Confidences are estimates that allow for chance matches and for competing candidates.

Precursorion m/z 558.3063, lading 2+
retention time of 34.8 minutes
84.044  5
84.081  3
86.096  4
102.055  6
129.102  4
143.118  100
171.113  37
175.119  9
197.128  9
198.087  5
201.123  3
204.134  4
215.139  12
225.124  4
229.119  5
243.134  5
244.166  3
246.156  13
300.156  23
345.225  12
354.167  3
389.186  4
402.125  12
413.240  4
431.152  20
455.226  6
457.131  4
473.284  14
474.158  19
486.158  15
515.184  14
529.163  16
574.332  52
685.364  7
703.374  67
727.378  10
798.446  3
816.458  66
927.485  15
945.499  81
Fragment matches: y(1) at 175.119, y(2) at 246.156, y(3) at 345.225, y(4) at 473.284, y(5) at 574.332, y(6) at 703.374, y(7) at 816.458, y(8) at 945.499, b(2) at 171.113, b(3) at 300.156, b(4) at 413.240, y(6)-18 at 685.364, y(7)-18 at 798.446, y(8)-18 at 927.485, a(2) at 143.118, int VE-28 at 201.123, int EL-28 at 215.139, int EL-18 at 225.124, int VE at 229.119, int EL at 243.134, imm(E-18) at 84.044, imm(L/I) at 86.096, imm(E) at 102.055
Hits:
1. AVELETQVAR (0.99)
Modified residues: none
Molecular formula: C47H82N14O17
Mass error: -0.2 ppm
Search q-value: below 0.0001
Source protein: Peroxisomal and mitochondrial division factor 2-like (KIW84_020424, A0A9D5B7B8)
Location: 88-97
Protein's organism: Pisum sativum
Measured neutral mass: 1114.598 Da

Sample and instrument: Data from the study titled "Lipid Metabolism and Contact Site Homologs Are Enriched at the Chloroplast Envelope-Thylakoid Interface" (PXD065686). The sample comes from Lathyrus oleraceus. Experimental condition: material: chloroplast membrane fraction; extract: sucrose gradient membrane fraction, in-gel tryptic digest. Enzyme used for proteolysis: trypsin. Instrument: Orbitrap Eclipse.